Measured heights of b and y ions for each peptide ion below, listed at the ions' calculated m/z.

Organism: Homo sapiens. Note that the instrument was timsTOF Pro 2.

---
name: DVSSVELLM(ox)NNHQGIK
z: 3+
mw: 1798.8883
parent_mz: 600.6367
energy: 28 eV
msms:
  - [215.103, 999, "b_2"]
  - [793.404, 809, "y_14(2+)"]
  - [592.316, 702, "y_10(2+)"]
  - [656.838, 652, "y_11(2+)"]
  - [317.218, 603, "y_3"]
  - [535.774, 528, "y_9(2+)"]
  - [302.135, 512, "b_3"]
  - [445.277, 512, "y_4"]
  - [389.167, 503, "b_4"]
  - [843.446, 462, "b_8"]
  - [706.372, 438, "y_12(2+)"]
  - [742.346, 438, "b_13(2+)"]
  - [749.888, 429, "y_13(2+)"]
  - [730.362, 396, "b_7"]
  - [678.317, 388, "b_12(2+)"]
  - [696.379, 380, "y_6"]
  - [1070.541, 355, "y_9"]
  - [582.336, 314, "y_5"]
  - [810.422, 305, "y_7"]
  - [1312.668, 256, "y_11"]
  - [1183.625, 248, "y_10"]
  - [1411.736, 206, "y_12"]
  - [957.457, 198, "y_8"]

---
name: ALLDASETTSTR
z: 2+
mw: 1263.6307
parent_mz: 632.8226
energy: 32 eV
msms:
  - [852.406, 999, "y_8"]
  - [781.369, 947, "y_7"]
  - [967.433, 931, "y_9"]
  - [694.337, 660, "y_6"]
  - [1080.517, 616, "y_10"]
  - [565.294, 467, "y_5"]
  - [484.277, 419, "b_5"]
  - [464.246, 318, "y_4"]
  - [413.239, 310, "b_4"]
  - [276.167, 282, "y_2"]
  - [363.199, 262, "y_3"]
  - [298.213, 250, "b_3"]
  - [700.351, 230, "b_7"]

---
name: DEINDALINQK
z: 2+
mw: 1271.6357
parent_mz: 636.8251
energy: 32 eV
msms:
  - [615.382, 999, "y_5"]
  - [915.489, 939, "y_8"]
  - [389.214, 810, "y_3"]
  - [801.446, 716, "y_7"]
  - [771.352, 403, "b_7"]
  - [1028.573, 403, "y_9"]
  - [275.171, 348, "y_2"]
  - [502.298, 348, "y_4"]
  - [358.161, 328, "b_3"]
  - [245.077, 244, "b_2"]
  - [884.436, 219, "b_8"]
  - [587.231, 199, "b_5"]
  - [472.204, 179, "b_4"]
  - [658.268, 174, "b_6"]
  - [686.420, 55, "y_6"]

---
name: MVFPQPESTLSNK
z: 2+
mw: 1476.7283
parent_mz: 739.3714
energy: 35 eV
msms:
  - [603.296, 999, "b_5"]
  - [1100.558, 831, "y_10"]
  - [348.188, 618, "y_3"]
  - [875.447, 561, "y_8"]
  - [378.185, 460, "b_3"]
  - [1247.627, 427, "y_11"]
  - [916.423, 225, "b_8"]

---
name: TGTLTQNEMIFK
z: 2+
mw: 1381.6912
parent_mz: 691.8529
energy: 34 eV
msms:
  - [909.450, 999, "y_7"]
  - [1010.498, 883, "y_8"]
  - [294.181, 829, "y_2"]
  - [781.391, 630, "y_6"]
  - [976.440, 340, "b_9"]
  - [716.357, 328, "b_7"]
  - [373.208, 323, "b_4"]
  - [260.124, 303, "b_3"]
  - [1123.582, 303, "y_9"]
  - [845.400, 278, "b_8"]
  - [538.306, 249, "y_4"]
  - [602.314, 245, "b_6"]
  - [667.348, 216, "y_5"]
  - [474.256, 191, "b_5"]
  - [407.265, 187, "y_3"]
  - [1089.525, 170, "b_10"]
  - [1236.593, 137, "b_11"]
  - [1224.629, 91, "y_10"]

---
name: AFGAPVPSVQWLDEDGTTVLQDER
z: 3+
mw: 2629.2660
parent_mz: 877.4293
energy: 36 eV
msms:
  - [543.293, 999, "b_6"]
  - [660.331, 652, "y_5"]
  - [1044.498, 561, "y_18(2+)"]
  - [304.162, 542, "y_2"]
  - [430.727, 538, "y_7(2+)"]
  - [759.400, 519, "y_6"]
  - [347.171, 476, "b_4"]
  - [631.797, 452, "y_11(2+)"]
  - [954.504, 380, "b_10"]
  - [1142.558, 347, "y_20(2+)"]
  - [276.134, 342, "b_3"]
  - [1253.668, 323, "b_12"]
  - [826.446, 319, "b_9"]
  - [1490.697, 319, "y_13"]
  - [838.892, 314, "y_14(2+)"]
  - [509.762, 304, "y_9(2+)"]
  - [1133.543, 304, "y_10"]
  - [860.447, 295, "y_7"]
  - [1018.516, 276, "y_9"]
  - [1262.586, 276, "y_11"]
  - [547.247, 271, "y_4"]
  - [902.921, 266, "y_15(2+)"]
  - [640.345, 243, "b_7"]
  - [1676.776, 219, "y_14"]
  - [1140.584, 200, "b_11"]
  - [1497.737, 176, "b_14"]
  - [567.275, 143, "y_10(2+)"]
  - [1377.613, 143, "y_12"]
  - [745.852, 138, "y_13(2+)"]
  - [1206.588, 138, "y_22(2+)"]
  - [419.188, 114, "y_3"]
  - [1612.764, 114, "b_15"]
  - [481.251, 109, "y_8(2+)"]
  - [961.495, 95, "y_8"]
  - [727.377, 48, "b_8"]

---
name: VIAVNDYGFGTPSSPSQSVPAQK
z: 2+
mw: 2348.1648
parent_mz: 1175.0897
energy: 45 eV
msms:
  - [443.261, 999, "y_4"]
  - [832.420, 959, "b_8"]
  - [275.171, 920, "y_2"]
  - [383.265, 894, "b_4"]
  - [1137.557, 670, "b_11"]
  - [979.488, 618, "b_9"]
  - [1321.642, 618, "b_13"]
  - [612.335, 526, "b_6"]
  - [1517.759, 500, "y_15"]
  - [941.505, 473, "y_9"]
  - [775.398, 329, "b_7"]
  - [1212.622, 329, "y_12"]

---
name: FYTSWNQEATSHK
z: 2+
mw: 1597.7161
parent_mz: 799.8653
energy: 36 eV
msms:
  - [800.390, 999, "y_7"]
  - [799.341, 522, "b_6"]
  - [672.331, 507, "y_6"]
  - [1100.512, 409, "y_9"]
  - [914.433, 386, "y_8"]
  - [1056.442, 265, "b_8"]
  - [311.139, 235, "b_2"]
  - [685.298, 197, "b_5"]
  - [1228.527, 182, "b_10"]

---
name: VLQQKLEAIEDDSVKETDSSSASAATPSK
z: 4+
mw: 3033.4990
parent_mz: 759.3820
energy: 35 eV
msms:
  - [661.352, 999, "y_7"]
  - [574.320, 931, "y_6"]
  - [732.389, 774, "y_8"]
  - [331.198, 500, "y_3"]
  - [503.282, 443, "y_5"]
  - [884.416, 431, "y_18(2+)"]
  - [420.253, 403, "b_7(2+)"]
  - [497.246, 375, "y_11(2+)"]
  - [597.372, 359, "b_5"]
  - [634.348, 338, "b_11(2+)"]
  - [432.245, 314, "y_4"]
  - [1152.066, 310, "b_21(2+)"]
  - [819.421, 282, "y_9"]
  - [1062.993, 274, "y_21(2+)"]
  - [733.852, 270, "y_15(2+)"]
  - [941.929, 270, "y_19(2+)"]
  - [691.862, 250, "b_12(2+)"]
  - [1065.034, 250, "b_19(2+)"]
  - [910.536, 238, "b_8"]
  - [1006.451, 238, "y_20(2+)"]
  - [1021.518, 238, "b_18(2+)"]
  - [576.835, 234, "b_10(2+)"]
  - [783.386, 234, "y_16(2+)"]
  - [735.378, 222, "b_13(2+)"]
  - [1338.602, 201, "y_14"]
  - [964.005, 181, "b_17(2+)"]
  - [1231.101, 181, "b_23(2+)"]
  - [512.313, 173, "b_9(2+)"]
  - [1098.511, 169, "y_22(2+)"]
  - [710.456, 165, "b_6"]
  - [341.218, 161, "b_3"]
  - [605.283, 153, "y_13(2+)"]
  - [1108.512, 153, "y_12"]
  - [913.481, 149, "b_16(2+)"]
  - [826.902, 137, "y_17(2+)"]
  - [839.499, 105, "b_7"]
  - [234.145, 101, "y_2"]
  - [1108.550, 101, "b_20(2+)"]
  - [1023.620, 93, "b_9"]
  - [906.453, 44, "y_10"]
  - [1187.585, 40, "b_22(2+)"]

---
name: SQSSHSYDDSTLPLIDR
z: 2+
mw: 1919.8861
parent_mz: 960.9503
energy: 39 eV
msms:
  - [614.253, 999, "b_6"]
  - [1007.370, 939, "b_9"]
  - [777.316, 833, "b_7"]
  - [892.343, 818, "b_8"]
  - [527.221, 787, "b_5"]
  - [613.367, 772, "y_5"]
  - [403.230, 696, "y_3"]
  - [1144.584, 363, "y_10"]
  - [1394.680, 333, "y_12"]

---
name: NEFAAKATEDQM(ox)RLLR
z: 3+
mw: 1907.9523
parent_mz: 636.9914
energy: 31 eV
msms:
  - [759.906, 999, "y_13(2+)"]
  - [833.441, 830, "y_14(2+)"]
  - [538.779, 782, "y_8(2+)"]
  - [833.415, 703, "b_8"]
  - [331.169, 370, "b_6(2+)"]
  - [391.161, 344, "b_3"]
  - [244.093, 270, "b_2"]
  - [1076.552, 270, "y_8"]
  - [947.509, 264, "y_7"]

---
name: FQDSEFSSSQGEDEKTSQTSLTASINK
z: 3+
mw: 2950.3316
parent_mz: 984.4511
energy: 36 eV
msms:
  - [276.134, 999, "b_2"]
  - [532.309, 797, "y_5"]
  - [833.473, 771, "y_8"]
  - [1099.525, 746, "y_21(2+)"]
  - [968.977, 734, "y_18(2+)"]
  - [478.193, 696, "b_4"]
  - [1281.096, 658, "y_24(2+)"]
  - [1173.059, 607, "y_22(2+)"]
  - [945.387, 417, "b_17(2+)"]
  - [1338.610, 367, "y_25(2+)"]
  - [1062.579, 303, "y_10"]
  - [754.304, 139, "b_6"]